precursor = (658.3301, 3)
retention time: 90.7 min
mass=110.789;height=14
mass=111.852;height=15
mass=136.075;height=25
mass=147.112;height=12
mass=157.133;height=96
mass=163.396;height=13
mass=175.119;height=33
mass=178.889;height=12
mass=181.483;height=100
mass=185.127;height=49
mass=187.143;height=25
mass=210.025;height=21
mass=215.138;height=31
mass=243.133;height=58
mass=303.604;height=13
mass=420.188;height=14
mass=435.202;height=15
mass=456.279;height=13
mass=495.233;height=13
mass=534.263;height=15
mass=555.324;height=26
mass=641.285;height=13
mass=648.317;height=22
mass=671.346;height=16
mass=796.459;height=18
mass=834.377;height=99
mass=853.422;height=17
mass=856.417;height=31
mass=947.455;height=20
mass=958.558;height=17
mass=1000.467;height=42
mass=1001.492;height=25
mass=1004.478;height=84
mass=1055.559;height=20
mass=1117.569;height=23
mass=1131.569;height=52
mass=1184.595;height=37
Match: TLGQGDVGQLGLGENVMER
Assignment confidence: 0.99
Other possibilities: -
Monoisotopic mass: 1971.9684 Da
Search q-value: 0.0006
Protein: Regulator of chromosome condensation (RCC1, P18754)
Protein's organism: Homo sapiens
Neutral mass: 1971.968 Da
Cleavage: one end was not made by the enzyme
Order not shown by the fragments: T1-L2, G3-V7, G8-Q9, G13-E14, M17-E18
Peak labels: 834.38 y7; 1004.48 y9; 175.12 y1; 856.42 b9; 215.14 b2; 187.14 a2; 1117.57 y10; 648.32 y5; 947.46 y8; 671.35 b7; 435.20 y3; 534.26 y4

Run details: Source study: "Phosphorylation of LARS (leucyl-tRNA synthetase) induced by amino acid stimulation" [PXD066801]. The sample material stems from Homo sapiens. The sample: strain: HEK293T; material: cells; genotype: overexpression of FLAG-tagged LARS; extract: anti-FLAG affinity purification, in-gel digest of LARS band. The enzyme used for digestion was trypsin. Instrument = Orbitrap Eclipse.